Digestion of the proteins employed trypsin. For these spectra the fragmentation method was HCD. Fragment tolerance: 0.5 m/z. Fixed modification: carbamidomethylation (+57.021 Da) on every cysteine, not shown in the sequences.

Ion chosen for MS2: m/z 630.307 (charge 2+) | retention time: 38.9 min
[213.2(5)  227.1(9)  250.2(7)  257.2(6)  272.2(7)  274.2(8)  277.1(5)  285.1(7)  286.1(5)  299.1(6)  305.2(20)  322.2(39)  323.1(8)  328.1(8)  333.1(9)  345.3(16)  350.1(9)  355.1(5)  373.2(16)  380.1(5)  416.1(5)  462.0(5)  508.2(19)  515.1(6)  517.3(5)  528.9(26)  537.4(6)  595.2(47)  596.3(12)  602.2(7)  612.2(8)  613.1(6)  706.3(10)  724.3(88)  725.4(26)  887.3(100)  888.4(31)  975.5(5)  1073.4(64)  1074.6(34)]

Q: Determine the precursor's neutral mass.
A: 1258.599 Da, calculated as (m/z − 1.00728) × 2.

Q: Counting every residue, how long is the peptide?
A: 10 residues in total.

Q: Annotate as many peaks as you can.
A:
  274.2 y2
  508.2 y4
  595.2 y5
  724.3 y6
  887.3 y7
  1073.4 y8
  537.4 y8++
  373.2 b3
  257.2 y2-NH3
  328.1 y3-NH3
  706.3 y6-H2O
  355.1 b3-H2O
  345.3 y3 or a3
  596.3 y5 iso1
  725.4 y6 iso1
  888.4 y7 iso1
  1074.6 y8 iso1

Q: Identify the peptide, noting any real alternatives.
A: SVWYESYAVR
Certainty: 0.99

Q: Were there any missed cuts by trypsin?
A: No site was missed.

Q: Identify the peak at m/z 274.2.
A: The signal at m/z 274.2 is annotated y2: the last 2 residues (VR), charge 1+.